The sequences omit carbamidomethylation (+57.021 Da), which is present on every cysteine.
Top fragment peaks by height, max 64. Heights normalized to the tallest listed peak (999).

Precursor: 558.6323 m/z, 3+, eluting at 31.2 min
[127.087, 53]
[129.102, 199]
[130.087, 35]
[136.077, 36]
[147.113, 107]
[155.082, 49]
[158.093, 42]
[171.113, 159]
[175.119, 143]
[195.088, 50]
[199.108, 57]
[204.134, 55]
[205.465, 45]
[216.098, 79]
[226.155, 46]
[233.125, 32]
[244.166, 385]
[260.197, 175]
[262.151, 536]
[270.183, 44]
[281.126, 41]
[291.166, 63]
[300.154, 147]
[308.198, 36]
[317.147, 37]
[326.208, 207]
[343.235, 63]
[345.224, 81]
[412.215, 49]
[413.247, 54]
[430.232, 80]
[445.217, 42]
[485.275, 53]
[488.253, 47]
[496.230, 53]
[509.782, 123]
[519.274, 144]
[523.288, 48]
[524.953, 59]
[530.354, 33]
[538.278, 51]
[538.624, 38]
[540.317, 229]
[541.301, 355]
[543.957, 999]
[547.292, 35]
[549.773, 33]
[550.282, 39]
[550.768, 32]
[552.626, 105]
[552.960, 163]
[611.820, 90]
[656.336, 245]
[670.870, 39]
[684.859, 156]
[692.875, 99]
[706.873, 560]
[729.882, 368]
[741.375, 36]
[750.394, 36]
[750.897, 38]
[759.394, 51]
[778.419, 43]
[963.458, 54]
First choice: TPPRPQGQRPAPESR
Estimated probability: 90%
Modifications: none; Elemental formula: C70H116N26O22; Bond coverage: 6 of 14; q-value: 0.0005; Taxon: Homo sapiens; Neutral mass: 1672.875 Da; Order not fixed by the main ion series: P3-R4, P5-R9, P10-E13
Matched peaks: b13^2 (706.87), y2 (262.15), y13-NH3^2 (729.88), y6 (656.34), parent-NH3^3 (552.96), a2 (171.11), y1 (175.12), b9^2 (509.78), parent-H2O^3 (552.63), y11^2 (611.82), y14^3 (524.95), b2 (199.11), y1-NH3 (158.09), b14^2 iso1 (750.90), b14^2 (750.39)

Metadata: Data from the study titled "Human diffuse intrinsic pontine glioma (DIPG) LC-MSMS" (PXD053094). Biological source: Homo sapiens. Experimental condition: material: anti-Flag immunoprecipitate from whole-cell lysate; extract: Flag affinity pull-down, SDS-PAGE gel bands. Digestion was done with trypsin. Precursors were fragmented using HCD; instrument: Q Exactive HF.